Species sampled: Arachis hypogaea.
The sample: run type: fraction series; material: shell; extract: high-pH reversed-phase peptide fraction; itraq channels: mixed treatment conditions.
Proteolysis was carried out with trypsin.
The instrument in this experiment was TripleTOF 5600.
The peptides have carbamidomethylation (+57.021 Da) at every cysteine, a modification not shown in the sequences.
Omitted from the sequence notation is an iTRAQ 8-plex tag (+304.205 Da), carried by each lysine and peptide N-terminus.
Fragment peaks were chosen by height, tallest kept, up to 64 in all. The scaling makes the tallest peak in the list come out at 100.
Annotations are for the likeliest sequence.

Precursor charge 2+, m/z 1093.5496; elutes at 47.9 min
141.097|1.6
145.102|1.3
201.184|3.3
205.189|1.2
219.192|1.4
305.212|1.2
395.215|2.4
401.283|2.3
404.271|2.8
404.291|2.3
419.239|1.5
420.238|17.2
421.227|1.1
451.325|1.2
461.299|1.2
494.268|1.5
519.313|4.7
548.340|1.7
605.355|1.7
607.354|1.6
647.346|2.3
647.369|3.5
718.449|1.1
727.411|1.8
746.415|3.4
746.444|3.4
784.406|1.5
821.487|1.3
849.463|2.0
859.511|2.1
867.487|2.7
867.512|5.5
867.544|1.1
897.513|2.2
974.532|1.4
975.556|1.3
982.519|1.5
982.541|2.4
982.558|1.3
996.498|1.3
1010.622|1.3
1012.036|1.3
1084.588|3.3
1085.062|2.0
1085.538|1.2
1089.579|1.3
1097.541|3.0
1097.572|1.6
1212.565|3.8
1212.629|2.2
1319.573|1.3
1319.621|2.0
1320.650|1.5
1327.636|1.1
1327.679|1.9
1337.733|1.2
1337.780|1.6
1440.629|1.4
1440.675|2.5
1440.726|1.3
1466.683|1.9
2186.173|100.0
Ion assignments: y3 +GRY at 395.215, y4 +V at 494.268, y5 +L at 607.354, y7 +FI at 867.512, y8 +D at 982.541, y9 +D at 1097.572, y10 +D at 1212.565, y11 +D at 1327.636, y12 +L at 1440.675, b1 +D at 420.238, b2 +V at 519.313, b3 +Q at 647.369, b4 +V at 746.444, b5 +L at 859.511, b6 +D at 974.532, b7 +D at 1089.579, b9 +DD at 1319.621, b10 +F at 1466.683, a4 at 718.449, parent-H2O^2+ at 1084.588, parent-NH3^2+ at 1085.062, tag ion at 305.212
Candidates, best first:
* DVQVLDDDDFILVGRY, probability 0.99
Modifications: only the fixed ones; Elemental formula: C91[13C]7H152N23[15N]O32; Calculated monoisotopic mass: 2185.1210 Da; Precursor error: -16.6 ppm; Bond coverage: 13 of 15; Order not fixed by the main ion series: G14-Y16